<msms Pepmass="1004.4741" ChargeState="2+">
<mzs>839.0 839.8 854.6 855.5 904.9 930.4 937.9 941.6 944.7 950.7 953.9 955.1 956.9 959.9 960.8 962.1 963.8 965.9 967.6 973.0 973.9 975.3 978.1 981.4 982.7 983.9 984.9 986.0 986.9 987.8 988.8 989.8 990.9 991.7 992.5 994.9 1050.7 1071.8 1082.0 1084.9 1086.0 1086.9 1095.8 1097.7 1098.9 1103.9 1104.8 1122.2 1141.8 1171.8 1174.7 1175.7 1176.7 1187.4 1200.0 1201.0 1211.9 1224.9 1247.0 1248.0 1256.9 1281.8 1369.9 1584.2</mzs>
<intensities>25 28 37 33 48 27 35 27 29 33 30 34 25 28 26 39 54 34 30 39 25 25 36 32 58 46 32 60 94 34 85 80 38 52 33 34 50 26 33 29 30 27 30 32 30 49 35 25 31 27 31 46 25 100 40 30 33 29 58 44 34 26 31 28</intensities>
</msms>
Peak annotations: no ion series assigned
Top hit: [Gln->pyro-Glu]-QPGLEMSATQSELDLSYR (confidence 60%)

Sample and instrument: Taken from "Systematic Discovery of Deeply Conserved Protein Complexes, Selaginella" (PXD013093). Biological source: Selaginella moellendorffii. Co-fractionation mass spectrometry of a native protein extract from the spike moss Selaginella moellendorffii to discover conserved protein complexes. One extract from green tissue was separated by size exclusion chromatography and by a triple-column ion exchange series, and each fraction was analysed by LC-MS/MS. Native extract in Tris/NaCl/NP40 buffer; SEC or triple-column ion exchange (PolyWax, PolyWax, PolyCAT) HPLC fractionation; SP3 or ultrafiltration buffer exchange, reduction/alkylation, trypsin digest, C18 desalting; 75 min data-dependent LC-MS/MS on Orbitrap Fusion/Lumos. Protease: trypsin. Analysis was carried out on Orbitrap Fusion Lumos. Fragment masses are of low resolution, good to about 0.5 m/z.